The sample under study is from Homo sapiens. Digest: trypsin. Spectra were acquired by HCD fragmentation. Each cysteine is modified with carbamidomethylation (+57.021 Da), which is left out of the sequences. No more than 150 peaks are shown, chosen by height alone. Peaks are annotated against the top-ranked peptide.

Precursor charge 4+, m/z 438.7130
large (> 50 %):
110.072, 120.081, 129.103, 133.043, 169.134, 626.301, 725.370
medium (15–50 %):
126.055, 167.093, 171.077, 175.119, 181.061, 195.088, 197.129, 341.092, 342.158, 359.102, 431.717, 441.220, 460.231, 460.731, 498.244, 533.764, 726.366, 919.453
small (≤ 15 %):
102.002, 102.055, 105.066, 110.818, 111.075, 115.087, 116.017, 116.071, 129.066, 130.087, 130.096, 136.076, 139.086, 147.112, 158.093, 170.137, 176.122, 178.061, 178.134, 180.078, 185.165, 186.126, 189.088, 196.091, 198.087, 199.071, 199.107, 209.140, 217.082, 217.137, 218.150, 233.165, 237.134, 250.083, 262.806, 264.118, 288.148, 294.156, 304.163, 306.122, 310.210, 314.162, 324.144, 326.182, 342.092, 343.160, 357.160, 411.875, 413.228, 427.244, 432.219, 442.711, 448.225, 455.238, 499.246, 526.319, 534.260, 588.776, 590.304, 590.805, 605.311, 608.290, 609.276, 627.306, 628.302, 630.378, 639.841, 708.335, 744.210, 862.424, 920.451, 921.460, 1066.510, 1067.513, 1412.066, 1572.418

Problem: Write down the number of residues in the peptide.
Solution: 15 residues.

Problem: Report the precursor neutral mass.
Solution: Evaluating 4 × (m/z − 1.00728) gives 1750.823 Da.

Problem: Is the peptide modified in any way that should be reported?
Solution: No modification to report.

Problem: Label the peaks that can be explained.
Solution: [(102.055, "a1"), (110.072, "immonium H"), (111.075, "immonium H isotope"), (120.081, "immonium F"), (133.043, "immonium C(cam)"), (158.093, "y1-NH3"), (167.093, "internal GH-CO"), (169.134, "internal PV-CO"), (170.137, "internal PV-CO isotope"), (175.119, "y1"), (176.122, "y1 isotope"), (189.088, "a2"), (195.088, "internal GH"), (196.091, "internal GH isotope"), (197.129, "internal PV"), (199.071, "b2-H2O"), (209.140, "internal HV-CO"), (217.082, "b2"), (237.134, "internal HV"), (288.148, "y7+++"), (294.156, "internal GHV"), (304.163, "y2"), (310.210, "internal PVI"), (342.158, "internal FGH"), (343.160, "internal FGH isotope"), (357.160, "internal CPV"), (359.102, "b3-H2O"), (431.717, "y7++"), (432.219, "y7++ isotope"), (441.220, "y3"), (455.238, "internal IFGH"), (460.231, "y8++"), (460.731, "y8++ isotope"), (498.244, "y4"), (499.246, "y4 isotope"), (533.764, "y9++"), (590.304, "y10++"), (590.805, "y10++ isotope"), (608.290, "y5-H2O"), (609.276, "y5-NH3"), (626.301, "y5"), (627.306, "y5 isotope"), (639.841, "y11++"), (708.335, "y6-NH3"), (725.370, "y6"), (862.424, "y7"), (919.453, "y8"), (920.451, "y8 isotope"), (921.460, "y8 2nd isotope"), (1066.510, "y9"), (1067.513, "y9 isotope")]

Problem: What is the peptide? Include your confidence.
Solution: ESCPVIFGHVQGHER
Confidence: 99%
Other candidates: nothing close

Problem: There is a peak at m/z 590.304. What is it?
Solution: mz=590.304; ion=y10++; description=the last 10 residues (IFGHVQGHER), charge 2+

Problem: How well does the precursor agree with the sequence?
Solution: The calculated m/z equals 438.7125; accordingly, the error equals +1.1 ppm.

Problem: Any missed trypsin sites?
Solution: No missed sites.

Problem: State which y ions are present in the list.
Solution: y1, y2, y3, y4, y5, y6, y7, y8, y9, y10 and y11.